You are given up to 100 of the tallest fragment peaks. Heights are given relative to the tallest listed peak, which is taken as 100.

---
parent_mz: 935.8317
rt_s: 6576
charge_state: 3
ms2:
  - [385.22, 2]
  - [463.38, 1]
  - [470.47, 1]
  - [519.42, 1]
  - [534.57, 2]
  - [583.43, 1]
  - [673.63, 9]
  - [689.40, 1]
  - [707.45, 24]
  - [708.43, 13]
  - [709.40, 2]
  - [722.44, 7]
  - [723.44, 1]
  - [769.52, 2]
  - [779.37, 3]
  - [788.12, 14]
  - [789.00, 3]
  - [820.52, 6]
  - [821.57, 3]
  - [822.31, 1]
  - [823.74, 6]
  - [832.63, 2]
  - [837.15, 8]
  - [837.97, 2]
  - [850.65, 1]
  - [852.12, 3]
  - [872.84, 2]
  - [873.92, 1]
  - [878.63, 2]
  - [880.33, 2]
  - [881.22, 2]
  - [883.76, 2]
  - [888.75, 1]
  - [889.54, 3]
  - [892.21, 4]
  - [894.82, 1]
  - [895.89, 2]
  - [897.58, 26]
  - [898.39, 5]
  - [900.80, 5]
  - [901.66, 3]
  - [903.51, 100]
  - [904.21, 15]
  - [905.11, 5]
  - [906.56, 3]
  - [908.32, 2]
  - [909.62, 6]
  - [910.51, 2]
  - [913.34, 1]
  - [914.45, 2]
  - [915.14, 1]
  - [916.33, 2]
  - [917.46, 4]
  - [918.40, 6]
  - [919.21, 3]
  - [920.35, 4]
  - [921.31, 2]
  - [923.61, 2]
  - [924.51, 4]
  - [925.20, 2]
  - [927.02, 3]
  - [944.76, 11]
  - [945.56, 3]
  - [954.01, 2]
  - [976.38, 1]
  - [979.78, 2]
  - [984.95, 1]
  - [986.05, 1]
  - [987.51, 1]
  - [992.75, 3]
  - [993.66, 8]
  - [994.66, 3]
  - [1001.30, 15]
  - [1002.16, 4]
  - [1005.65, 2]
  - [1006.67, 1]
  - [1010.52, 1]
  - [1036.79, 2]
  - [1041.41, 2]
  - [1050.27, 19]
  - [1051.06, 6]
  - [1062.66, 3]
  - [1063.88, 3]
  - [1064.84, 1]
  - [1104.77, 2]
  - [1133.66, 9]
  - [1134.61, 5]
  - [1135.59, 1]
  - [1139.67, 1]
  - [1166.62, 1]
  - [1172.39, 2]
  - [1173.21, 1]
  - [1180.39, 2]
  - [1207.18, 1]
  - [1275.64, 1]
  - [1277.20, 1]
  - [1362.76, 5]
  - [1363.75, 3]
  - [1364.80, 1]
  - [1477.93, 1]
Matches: {"(+229.16)-K(+229.16)LS(+79.97)LGQYDNDAGGQLPFSK(+229.16)": "95%"}
Modified residues: a TMT 6/10/11-plex tag on the N-terminus, a TMT 6/10/11-plex tag on K1, phosphorylation on S3 and a TMT 6/10/11-plex tag on K19
Formula: C114[13C]12H201N27[15N]3O39P
Calculated mass: 2804.4718 Da
Precursor error: +0.5 ppm
Intensity explained: 57%
Bond coverage: 7 of 18
Order taken from the database: K1-D8, G13-Q14, P16-K19
Peaks accounted for:
673.63 → b_8-98^2
707.45 → y_4
708.43 → y_4 13C
722.44 → b_8^2
779.37 → b_9^2
788.12 → b_10-98^2
820.52 → y_5
821.57 → y_5 13C
823.74 → b_11-98^2
837.15 → b_10^2
852.12 → b_12-98^2
903.51 → parent-98^3
944.76 → b_14-98^2
993.66 → b_14^2
1001.30 → b_15-98^2
1005.65 → y_7
1006.67 → y_7 13C
1050.27 → b_15^2
1062.66 → y_8
1133.66 → y_9
1134.61 → y_9 13C
1362.76 → y_11
1363.75 → y_11 13C

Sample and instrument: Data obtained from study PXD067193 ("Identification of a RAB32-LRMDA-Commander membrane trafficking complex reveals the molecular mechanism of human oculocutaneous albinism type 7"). The sample under study is from Homo sapiens. The study identifies LRMDA as a Commander (Retriever) binding protein that links Commander to RAB32, and tests its role in melanosome biogenesis and oculocutaneous albinism type 7. GFP-trap interactomes of GFP-LRMDA (wild type and point mutants) versus GFP in RPE1-hTERT cells, and of GFP-VPS26C in MNT1 melanocytes, were quantified with TMT multiplexed proteomics. Experimental condition: material: GFP-trap pulldown from cultured cells; treatment: GFP-trap pull-down; method: TMT 10plex, high-pH fractionated, SPS-MS3, Proteome Discoverer result file. Proteins were cut into peptides with trypsin. Note that fragmentation was by CID. Fragment m/z values are accurate only to about 0.5.